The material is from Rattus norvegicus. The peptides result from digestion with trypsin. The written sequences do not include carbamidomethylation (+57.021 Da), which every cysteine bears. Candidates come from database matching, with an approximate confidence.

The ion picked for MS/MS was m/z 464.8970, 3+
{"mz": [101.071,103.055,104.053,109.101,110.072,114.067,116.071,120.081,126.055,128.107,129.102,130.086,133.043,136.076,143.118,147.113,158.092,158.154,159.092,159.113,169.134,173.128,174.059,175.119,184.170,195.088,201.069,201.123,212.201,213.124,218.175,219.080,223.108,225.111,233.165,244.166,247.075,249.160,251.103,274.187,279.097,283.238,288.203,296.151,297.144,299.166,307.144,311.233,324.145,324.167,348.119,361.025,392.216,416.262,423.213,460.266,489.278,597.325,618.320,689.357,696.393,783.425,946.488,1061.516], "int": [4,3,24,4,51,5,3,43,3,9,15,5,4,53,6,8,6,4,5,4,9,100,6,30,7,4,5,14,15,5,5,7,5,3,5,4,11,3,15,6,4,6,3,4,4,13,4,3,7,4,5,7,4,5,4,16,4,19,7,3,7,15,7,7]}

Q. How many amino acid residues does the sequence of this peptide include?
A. Peptide length = 11 residues.

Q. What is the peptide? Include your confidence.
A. SLMDYSVHWVR
ID confidence: 0.99
Other contenders: -

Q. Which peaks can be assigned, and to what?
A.
104.053 imm. M
110.072 imm. H
136.076 imm. Y
158.092 y1-NH3
159.092 imm. W
173.128 a2
175.119 y1
201.123 b2
219.080 int. MD-CO
223.108 int. YS-CO
247.075 int. MD
251.103 int. YS
274.187 y2
279.097 int. DY
296.151 int. HW-CO
299.166 y4^2
324.145 int. HW
324.167 int. SVH
392.216 y6^2
423.213 int. VHW
460.266 y3
597.325 y4
696.393 y5
783.425 y6
946.488 y7
1061.516 y8

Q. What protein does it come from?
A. Ig-like domain-containing protein (A0ABK0LP92), residues 28 to 38.

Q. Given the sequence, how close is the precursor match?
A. The expected m/z is 464.8958, making the error +2.6 ppm.

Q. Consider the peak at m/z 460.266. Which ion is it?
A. m/z: 460.266 | Ion: y3 | Description: the last 3 residues (WVR), charge 1+